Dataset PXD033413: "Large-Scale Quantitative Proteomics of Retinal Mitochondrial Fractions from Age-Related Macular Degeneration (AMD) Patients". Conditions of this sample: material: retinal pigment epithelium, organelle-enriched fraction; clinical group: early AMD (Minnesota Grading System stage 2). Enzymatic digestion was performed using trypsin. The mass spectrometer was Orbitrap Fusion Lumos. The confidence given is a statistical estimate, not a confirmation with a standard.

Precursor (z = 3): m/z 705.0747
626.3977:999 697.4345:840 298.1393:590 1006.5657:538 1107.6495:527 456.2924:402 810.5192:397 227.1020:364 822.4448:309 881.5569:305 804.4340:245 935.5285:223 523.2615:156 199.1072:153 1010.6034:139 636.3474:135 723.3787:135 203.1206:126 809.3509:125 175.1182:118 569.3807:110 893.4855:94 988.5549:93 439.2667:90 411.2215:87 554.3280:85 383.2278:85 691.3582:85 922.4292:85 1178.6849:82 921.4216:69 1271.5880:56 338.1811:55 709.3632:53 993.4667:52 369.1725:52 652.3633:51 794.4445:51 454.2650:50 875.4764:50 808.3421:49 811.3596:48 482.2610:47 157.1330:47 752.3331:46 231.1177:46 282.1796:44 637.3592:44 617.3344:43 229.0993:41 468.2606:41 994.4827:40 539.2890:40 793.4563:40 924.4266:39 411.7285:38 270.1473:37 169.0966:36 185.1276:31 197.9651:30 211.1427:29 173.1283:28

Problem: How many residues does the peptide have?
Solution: A total of 21 residues.

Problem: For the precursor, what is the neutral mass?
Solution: Take the m/z, subtract 1.00728, multiply what remains by 3, and you get 2112.202 Da.

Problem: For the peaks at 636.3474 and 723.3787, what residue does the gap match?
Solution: The step is 87.0313; serine (S) has residue mass 87.0320 and matches it.

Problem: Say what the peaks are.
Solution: y1 +R at 175.1182 | y4 +PAL at 456.2924 | y5 +L at 569.3807 | y6 +G at 626.3977 | y7 +A at 697.4345 | y8 +L at 810.5192 | y9 +A at 881.5569 | y10 +E at 1010.6034 | y11 +P at 1107.6495 | y11^2 at 554.3280 | y12 +A at 1178.6849 | b3 +LSH at 338.1811 | b5 +NA at 523.2615 | b6 +L at 636.3474 | b7 +S at 723.3787 | b8 +V at 822.4448 | b8^2 at 411.7285 | b9 +L at 935.5285 | b10 +A at 1006.5657 | y4-NH3 at 439.2667 | b8-H2O at 804.4340 | b10-H2O at 988.5549 | a2 at 173.1283 | AL-CO internal at 157.1330 | AP internal at 169.0966 | AL internal at 185.1276 | PE-CO internal at 199.1072 | LP internal at 211.1427 | PE internal at 227.1020 | LAP internal at 282.1796 | APE internal at 298.1393 | LAPE internal at 411.2215 | PEALA internal at 482.2610

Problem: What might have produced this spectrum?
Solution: LSHNALSVLAPEALAGLPALR (almost certain, 99%)

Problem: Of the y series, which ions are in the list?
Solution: y1, y4, y5, y6, y7, y8, y9, y10, y11 and y12.